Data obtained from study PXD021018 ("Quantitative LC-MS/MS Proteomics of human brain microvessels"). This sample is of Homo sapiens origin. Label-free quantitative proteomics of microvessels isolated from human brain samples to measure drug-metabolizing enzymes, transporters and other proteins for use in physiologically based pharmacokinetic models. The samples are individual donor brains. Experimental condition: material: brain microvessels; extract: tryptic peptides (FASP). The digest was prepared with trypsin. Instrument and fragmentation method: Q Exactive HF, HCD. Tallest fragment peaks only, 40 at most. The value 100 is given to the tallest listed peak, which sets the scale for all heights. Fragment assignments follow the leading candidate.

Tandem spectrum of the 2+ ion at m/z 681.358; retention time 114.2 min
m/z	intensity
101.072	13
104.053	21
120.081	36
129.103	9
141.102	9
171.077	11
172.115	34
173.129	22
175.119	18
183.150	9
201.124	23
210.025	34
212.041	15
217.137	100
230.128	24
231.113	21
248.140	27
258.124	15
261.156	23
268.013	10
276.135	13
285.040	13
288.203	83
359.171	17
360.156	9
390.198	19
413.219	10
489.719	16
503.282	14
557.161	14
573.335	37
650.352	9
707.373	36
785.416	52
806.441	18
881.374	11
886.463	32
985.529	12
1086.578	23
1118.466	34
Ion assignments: y1 +R (175.12), y2 +L (288.20), y5 +GID (573.34), y7 +PD (785.42), y8 +T (886.46), y9 +V (985.53), y10 +T (1086.58), b2 +QF (276.14), b2-H2O (258.12), b3-H2O (359.17), b3-NH3 (360.16), a1 (101.07), a2 (248.14), TV-CO internal (173.13), TV internal (201.12), immonium F (120.08)
Match: QFTVTPDGIDLR
Certainty: 99%
Lower-ranked matches: nothing close
Mods: none
Theoretical neutral mass: 1360.6987 Da
Share of listed intensity explained: 46%
Backbone bonds with an ion: 7 of 11
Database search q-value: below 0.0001
Protein: Carnitine O-palmitoyltransferase 1, liver isoform (CPT1A, P50416)
Organism: Homo sapiens
Residues whose order the peaks leave open: Q1-F2, P6-D7, G8-D10